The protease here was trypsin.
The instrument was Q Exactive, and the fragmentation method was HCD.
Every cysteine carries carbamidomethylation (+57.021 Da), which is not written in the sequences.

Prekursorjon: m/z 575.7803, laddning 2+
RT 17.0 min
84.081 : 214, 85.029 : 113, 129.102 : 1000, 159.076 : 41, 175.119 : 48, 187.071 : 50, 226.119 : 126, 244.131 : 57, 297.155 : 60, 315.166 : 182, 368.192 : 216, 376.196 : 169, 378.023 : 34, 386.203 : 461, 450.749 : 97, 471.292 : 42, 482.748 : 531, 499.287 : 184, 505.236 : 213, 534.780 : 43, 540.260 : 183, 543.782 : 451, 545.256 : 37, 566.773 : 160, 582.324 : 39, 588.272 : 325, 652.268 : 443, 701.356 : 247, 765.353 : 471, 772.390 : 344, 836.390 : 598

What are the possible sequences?
ADKAIM(+15.99)EGSGR - very strong, 99%

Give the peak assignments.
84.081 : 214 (K-NH3 immonium), 85.029 : 113 (none), 129.102 : 1000 (none), 159.076 : 41 (a2), 175.119 : 48 (y1), 187.071 : 50 (b2), 226.119 : 126 (none), 244.131 : 57 (int DK), 297.155 : 60 (b3-H2O), 315.166 : 182 (b3), 368.192 : 216 (b4-H2O), 376.196 : 169 (y4), 378.023 : 34 (none), 386.203 : 461 (b4), 450.749 : 97 (y9-CH4SO++), 471.292 : 42 (a5), 482.748 : 531 (y9++), 499.287 : 184 (b5), 505.236 : 213 (y5), 534.780 : 43 (none), 540.260 : 183 (y10++), 543.782 : 451 (p-CH4SO++), 545.256 : 37 (none), 566.773 : 160 (p-H2O++), 582.324 : 39 (b6-CH4SO), 588.272 : 325 (y6-CH4SO), 652.268 : 443 (y6), 701.356 : 247 (y7-CH4SO), 765.353 : 471 (y7), 772.390 : 344 (y8-CH4SO), 836.390 : 598 (y8)

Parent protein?
Myosin-binding protein C, slow-type (Mybpc1, A0A571BEN1), residues 549 to 559.

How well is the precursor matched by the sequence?
The m/z should be 575.7797 in theory, so the error is +1.1 ppm.